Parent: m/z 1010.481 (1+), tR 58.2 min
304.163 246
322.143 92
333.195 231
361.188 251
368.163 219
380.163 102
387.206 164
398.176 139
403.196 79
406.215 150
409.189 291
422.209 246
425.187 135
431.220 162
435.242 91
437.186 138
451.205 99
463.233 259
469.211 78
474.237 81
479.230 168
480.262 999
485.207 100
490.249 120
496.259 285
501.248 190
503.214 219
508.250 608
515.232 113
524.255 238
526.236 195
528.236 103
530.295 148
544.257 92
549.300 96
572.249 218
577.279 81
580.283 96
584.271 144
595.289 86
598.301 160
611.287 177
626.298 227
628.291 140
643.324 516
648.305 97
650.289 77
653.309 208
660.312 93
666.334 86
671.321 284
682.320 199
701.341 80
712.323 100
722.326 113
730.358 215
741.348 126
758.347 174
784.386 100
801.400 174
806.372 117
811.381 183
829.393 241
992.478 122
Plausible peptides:
1. FGVGFYSAY (prob. 99%)
PTMs: none | Formula: C51H63N9O13 | Calculated mass: 1009.4545 Da | Intensity explained: 49% | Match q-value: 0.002 | Neutral mass: 1009.474 Da | Residues whose order the peaks leave open: F1-G2
Peaks accounted for:
503.214,y(4)
650.289,y(5)
806.372,y(7)
304.163,b(3)
361.188,b(4)
508.250,b(5)
671.321,b(6)
758.347,b(7)
829.393,b(8)
322.143,y(3)-18
485.207,y(4)-18
490.249,b(5)-18
653.309,b(6)-18
811.381,b(8)-18
333.195,a(4)
480.262,a(5)
643.324,a(6)
730.358,a(7)
801.400,a(8)
992.478,precursor-18
368.163,int(GFY)
380.163,int(FYS-18)
398.176,int(FYS)
469.211,int(FYSA)

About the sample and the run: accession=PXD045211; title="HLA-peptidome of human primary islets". Species: Homo sapiens. Recorded for this sample: material: pancreatic islets; clinical group: non-diabetic donor; treatment: none (untreated); extract: HLA class I-bound peptides (W6/32 immunoprecipitation). Which protease was used? None; the peptides were measured undigested. Instrument | timsTOF SCP.